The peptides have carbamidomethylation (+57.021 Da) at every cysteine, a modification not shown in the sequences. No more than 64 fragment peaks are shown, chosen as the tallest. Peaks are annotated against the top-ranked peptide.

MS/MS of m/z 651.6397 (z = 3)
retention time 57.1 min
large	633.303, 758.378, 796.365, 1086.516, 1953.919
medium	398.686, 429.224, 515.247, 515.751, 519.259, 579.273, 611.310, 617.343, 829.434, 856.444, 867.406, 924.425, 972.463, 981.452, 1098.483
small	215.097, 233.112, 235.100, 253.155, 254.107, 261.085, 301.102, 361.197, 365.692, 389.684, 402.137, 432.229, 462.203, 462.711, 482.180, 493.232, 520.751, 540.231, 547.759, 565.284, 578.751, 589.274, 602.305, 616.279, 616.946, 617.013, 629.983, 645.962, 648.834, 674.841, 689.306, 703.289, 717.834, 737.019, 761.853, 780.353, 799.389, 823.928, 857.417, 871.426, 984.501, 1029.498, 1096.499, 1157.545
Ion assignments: b6 (758.378); y5 (633.303); y6 (796.365); b10 (1086.516); b5 (611.310); b11++ (579.273); y4 (519.259); b8 (972.463); y9 (981.452); y7 (867.406); b7++ (429.224); b9++ (515.247); y8 (924.425); y6++ (398.686); internal PEDFVD (703.289); b13++ (717.834); b11 (1157.545); y3 (432.229); y10 (1096.499); b9 (1029.498); parent-NH3+++ (645.962); y6-H2O++ (389.684); y5-NH3 (616.279); y10-NH3++ (540.231); y2 (361.197); y11-H2O++ (589.274); y8++ (462.711)
ID: LRPEDFVDGGAYNSAWR (prob. 99%)
Elemental formula: C87H125N25O27
Monoisotopic mass: 1951.9177 Da
Error: -10.4 ppm
Bond coverage: 11 of 16
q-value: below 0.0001
Residues whose order the peaks leave open: L1-D5, W16-R17

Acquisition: Enzyme: trypsin.